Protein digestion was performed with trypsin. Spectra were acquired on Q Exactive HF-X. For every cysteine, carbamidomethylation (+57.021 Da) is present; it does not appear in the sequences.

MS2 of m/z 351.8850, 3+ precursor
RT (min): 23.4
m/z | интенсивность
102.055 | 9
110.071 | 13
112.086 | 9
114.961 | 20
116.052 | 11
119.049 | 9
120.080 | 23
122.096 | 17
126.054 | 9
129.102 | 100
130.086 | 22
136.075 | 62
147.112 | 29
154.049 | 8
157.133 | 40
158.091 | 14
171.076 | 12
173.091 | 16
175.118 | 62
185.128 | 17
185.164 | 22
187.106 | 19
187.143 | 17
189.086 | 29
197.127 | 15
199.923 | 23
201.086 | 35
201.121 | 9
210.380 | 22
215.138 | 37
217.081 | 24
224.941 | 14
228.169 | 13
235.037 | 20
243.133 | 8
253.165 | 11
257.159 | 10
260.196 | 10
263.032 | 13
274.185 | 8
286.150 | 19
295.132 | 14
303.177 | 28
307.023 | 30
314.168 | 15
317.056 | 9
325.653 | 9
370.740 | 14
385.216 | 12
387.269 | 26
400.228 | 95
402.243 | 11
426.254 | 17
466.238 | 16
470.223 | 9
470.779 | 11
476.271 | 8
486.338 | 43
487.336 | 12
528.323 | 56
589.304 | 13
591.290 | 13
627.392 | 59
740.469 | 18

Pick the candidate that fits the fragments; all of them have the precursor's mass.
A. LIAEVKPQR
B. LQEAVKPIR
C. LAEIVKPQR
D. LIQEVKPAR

Answer: C, LAEIVKPQR.

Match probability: 0.99
Marked peaks: 102.055 = imm E | 112.086 = imm R-NH3 | 157.133 = a2 | 158.091 = y1-NH3 | 175.118 = y1 | 185.128 = b2 | 286.150 = y2-NH3 | 303.177 = y2 | 314.168 = b3 | 370.740 = y6^2 | 400.228 = y3 | 426.254 = y7-H2O^2 | 470.779 = y8^2 | 528.323 = y4 | 627.392 = y5 | 740.469 = y6